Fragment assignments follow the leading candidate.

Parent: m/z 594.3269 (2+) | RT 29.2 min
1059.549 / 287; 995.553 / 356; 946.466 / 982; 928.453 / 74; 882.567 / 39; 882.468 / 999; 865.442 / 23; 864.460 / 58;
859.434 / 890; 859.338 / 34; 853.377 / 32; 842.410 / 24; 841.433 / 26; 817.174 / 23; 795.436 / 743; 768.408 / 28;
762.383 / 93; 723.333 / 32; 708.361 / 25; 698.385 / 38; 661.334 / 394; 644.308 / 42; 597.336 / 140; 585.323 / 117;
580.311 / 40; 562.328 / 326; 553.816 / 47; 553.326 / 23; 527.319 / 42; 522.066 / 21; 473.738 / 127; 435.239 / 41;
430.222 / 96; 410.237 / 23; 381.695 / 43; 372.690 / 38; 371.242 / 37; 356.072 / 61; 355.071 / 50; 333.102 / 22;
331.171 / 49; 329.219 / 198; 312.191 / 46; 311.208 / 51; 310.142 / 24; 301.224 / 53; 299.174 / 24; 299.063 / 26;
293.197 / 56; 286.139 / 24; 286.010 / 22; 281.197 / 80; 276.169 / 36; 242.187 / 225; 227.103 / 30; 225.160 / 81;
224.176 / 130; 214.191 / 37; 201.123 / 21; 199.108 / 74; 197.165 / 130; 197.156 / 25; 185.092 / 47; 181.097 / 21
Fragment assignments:
181.10: PT-H2O internal
185.09: SP internal
199.11: PT internal
201.12: LS internal
214.19: a2
224.18: b2-H2O
225.16: b2-NH3
227.10: PE internal
242.19: b2
286.14: SPT internal
299.17: y5-CH4SO(2+)
301.22: a3
311.21: b3-H2O
312.19: b3-NH3
329.22: b3
331.17: y5(2+)
371.24: y3-CH4SO
372.69: y6-H2O(2+)
381.70: y6(2+)
430.22: y7(2+)
435.24: y3
473.74: y8(2+)
527.32: b5
562.33: prec-CH4SO(2+)
585.32: prec-H2O(2+)
597.34: y5-CH4SO
644.31: y5-NH3
661.33: y5
698.39: y6-CH4SO
762.38: y6
795.44: y7-CH4SO
842.41: y7-NH3
859.43: y7
882.47: y8-CH4SO
928.45: y8-H2O
946.47: y8
995.55: y9-CH4SO
1059.55: y9
Call: KLSPTPEM[+15.9949]IR, probability 99%
Formula: C51H90N14O16S
Theoretical neutral mass: 1186.6380 Da
Precursor mass error: +1.1 ppm
Intensity explained: 87%
Cleavages seen: 6 of 9
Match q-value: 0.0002
Protein match: P840 reaction center 17 kDa protein (pscD, Q8KEP5)
Neutral mass: 1186.639 Da

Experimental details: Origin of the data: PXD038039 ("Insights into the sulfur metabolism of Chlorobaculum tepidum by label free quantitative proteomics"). The sample originates from Chlorobaculum tepidum TLS. Recorded for this sample: material: extracellular sulfur globules; time: 40 hours post incubation. Protein cleavage by trypsin. Note that fragmentation was by HCD.